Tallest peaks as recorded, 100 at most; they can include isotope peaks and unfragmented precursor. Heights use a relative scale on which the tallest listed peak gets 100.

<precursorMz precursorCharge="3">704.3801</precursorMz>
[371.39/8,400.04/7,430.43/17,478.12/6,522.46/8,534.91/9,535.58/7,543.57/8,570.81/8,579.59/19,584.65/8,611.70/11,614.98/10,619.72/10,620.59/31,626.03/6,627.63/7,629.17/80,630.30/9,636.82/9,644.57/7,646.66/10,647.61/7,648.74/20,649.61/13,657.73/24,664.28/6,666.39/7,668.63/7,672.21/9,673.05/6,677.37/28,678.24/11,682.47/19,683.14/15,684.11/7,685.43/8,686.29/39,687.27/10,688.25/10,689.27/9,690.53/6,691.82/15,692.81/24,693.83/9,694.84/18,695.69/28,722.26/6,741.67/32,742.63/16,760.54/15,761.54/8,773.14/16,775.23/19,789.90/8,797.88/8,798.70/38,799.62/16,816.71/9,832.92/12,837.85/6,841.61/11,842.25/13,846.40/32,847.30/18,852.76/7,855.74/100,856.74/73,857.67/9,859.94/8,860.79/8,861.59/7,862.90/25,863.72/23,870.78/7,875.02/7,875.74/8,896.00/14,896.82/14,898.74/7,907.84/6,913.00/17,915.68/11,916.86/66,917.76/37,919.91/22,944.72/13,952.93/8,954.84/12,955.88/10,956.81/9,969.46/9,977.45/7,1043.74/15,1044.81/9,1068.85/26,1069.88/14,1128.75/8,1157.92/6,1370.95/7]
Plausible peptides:
* KTGEVENWVNVGGPTLGVVR (99%)
Chemical formula: C93H151N27O29 | Monoisotopic mass: 2110.1171 Da | Precursor error: +0.6 ppm | Explained intensity: 37% | Bonds covered: 10 of 19 | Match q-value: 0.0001 | Protein: Strictosidine synthase conserved region domain-containing protein (SELMODRAFT_136874, D8TCK9) | Protein positions: 94-113 | Measured neutral mass: 2110.118 Da | Residues the ladder does not order: K1-W8, P14-T15, G17-V18
Matched peaks: 400.04 (y8 2+), 430.43 (y4), 478.12 (y10 2+), 522.46 (b9 2+), 534.91 (y11 2+), 543.57 (y5), 579.59 (b10 2+), 584.65 (y12 2+), 629.17 (b11 2+), 657.73 (b12 2+), 668.63 (y13-H2O 2+), 686.29 (b13 2+), 741.67 (y7), 742.63 (y7 isotope), 798.70 (y8), 799.62 (y8 isotope), 841.61 (b16 2+), 855.74 (y9), 919.91 (b18 2+), 944.72 (b8), 954.84 (y10), 955.88 (y10 isotope), 969.46 (b19 2+), 1043.74 (b9), 1044.81 (b9 isotope), 1068.85 (y11), 1069.88 (y11 isotope), 1370.95 (b13)

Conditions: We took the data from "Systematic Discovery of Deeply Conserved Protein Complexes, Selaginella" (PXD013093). Organism(s): Selaginella moellendorffii. The sample: run type: fraction series; material: green tissue; extract: native protein extract, size exclusion chromatography; fraction: SEC fraction 20. Protease for the digest: trypsin. Run on Orbitrap Fusion Lumos. Low-resolution MS/MS; allow 0.5 m/z on fragment masses.